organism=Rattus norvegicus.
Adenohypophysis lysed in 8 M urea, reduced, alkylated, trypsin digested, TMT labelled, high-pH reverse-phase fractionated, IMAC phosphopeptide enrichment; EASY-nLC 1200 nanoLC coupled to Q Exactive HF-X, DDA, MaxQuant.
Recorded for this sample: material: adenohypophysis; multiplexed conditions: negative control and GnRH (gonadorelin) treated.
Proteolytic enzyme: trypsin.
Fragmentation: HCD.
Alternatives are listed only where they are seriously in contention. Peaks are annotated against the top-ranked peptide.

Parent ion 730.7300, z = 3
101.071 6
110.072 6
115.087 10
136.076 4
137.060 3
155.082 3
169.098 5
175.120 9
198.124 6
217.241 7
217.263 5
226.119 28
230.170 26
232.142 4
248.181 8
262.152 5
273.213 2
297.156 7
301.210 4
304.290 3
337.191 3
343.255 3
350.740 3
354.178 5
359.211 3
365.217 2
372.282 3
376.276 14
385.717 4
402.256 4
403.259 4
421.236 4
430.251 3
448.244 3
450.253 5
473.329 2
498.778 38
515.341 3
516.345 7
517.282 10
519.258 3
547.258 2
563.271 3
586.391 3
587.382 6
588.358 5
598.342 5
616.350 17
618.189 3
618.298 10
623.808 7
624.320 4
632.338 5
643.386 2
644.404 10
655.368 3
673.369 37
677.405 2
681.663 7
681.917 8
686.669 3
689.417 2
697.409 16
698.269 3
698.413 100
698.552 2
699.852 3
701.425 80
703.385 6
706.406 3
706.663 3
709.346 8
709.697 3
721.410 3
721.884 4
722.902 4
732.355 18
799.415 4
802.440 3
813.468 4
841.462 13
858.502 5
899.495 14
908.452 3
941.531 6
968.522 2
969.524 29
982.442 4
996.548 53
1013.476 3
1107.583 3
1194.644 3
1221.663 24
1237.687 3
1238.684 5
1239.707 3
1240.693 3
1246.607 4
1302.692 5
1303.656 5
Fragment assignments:
mz,ion
175.120,y1+
262.152,y2+
519.258,y4+
632.338,y5+
802.440,y7+
899.495,y8+
450.253,y8++
996.548,y9+
498.778,y9++
1221.663,y11+
359.211,b1+
430.251,b2+
517.282,b3+
616.350,b4+
673.369,b5+
841.462,b7+
969.524,b8+
1194.644,b10+
1107.583,y10-NH3+
598.342,b4-H2O+
655.368,b5-H2O+
402.256,a2+
588.358,a4+
813.468,a7+
941.531,a8+
226.119,GPA internal
297.156,PAQ internal
354.178,QPQ internal
365.217,PPAV internal
101.071,imm. Q
230.170,intact tag
Ranked matches: {"[TMT6plex]-EASVGPAQPQPPAVIQESR": "99%"}
Mods: a TMT 6/10/11-plex tag on the N-terminus
Theoretical neutral mass: 2189.1643 Da
Precursor error: +1.7 ppm
Share of listed intensity explained: 43%
Backbone bonds with an ion: 14 of 18
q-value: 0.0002
Protein's organism: Rattus norvegicus
Observed mass: 2189.168 Da